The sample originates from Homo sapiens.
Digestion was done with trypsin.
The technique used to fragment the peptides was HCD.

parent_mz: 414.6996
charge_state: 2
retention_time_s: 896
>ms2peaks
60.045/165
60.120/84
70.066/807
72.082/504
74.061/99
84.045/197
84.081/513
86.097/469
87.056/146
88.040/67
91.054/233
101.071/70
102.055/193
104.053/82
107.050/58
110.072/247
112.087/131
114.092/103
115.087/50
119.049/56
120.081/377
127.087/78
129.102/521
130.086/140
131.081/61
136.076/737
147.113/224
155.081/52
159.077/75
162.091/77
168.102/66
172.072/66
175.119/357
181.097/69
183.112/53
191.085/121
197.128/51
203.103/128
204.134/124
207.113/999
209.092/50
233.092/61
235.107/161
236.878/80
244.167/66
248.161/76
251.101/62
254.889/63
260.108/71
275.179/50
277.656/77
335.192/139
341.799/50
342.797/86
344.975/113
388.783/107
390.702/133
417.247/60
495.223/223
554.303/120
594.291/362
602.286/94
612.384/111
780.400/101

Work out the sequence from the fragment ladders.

For precursor m/z 414.6996 and charge 2+: neutral mass 827.385 Da.

y ladder from the C-terminus, baseline water + proton = 19.018:
y1 147.113: +128.095 = K
y2 248.161: +101.048 = T
y3 335.192: +87.031 = S
y4 495.223: +160.031 = C(+57.02)
y5 594.291: +99.068 = V
MH+ minus the last y ion: 234.10 = a gap (could be A + Y, or F + S, or H + P, in either order)

From these steps alone: (234.10 Da)VC(cam)STK.

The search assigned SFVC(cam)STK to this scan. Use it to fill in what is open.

234.10 = SF (calculated 234.100)
Calculated mass 827.385 Da; observed 827.385 Da.

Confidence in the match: very high, 99%
Marked peaks: 60.045 [a1]; 72.082 [imm V]; 74.061 [imm T]; 84.081 [imm K-NH3]; 120.081 [imm F]; 129.102 [y1-H2O]; 130.086 [y1-NH3]; 147.113 [y1]; 207.113 [a2]; 235.107 [b2]; 248.161 [y2]; 335.192 [y3]; 495.223 [y4]; 594.291 [y5]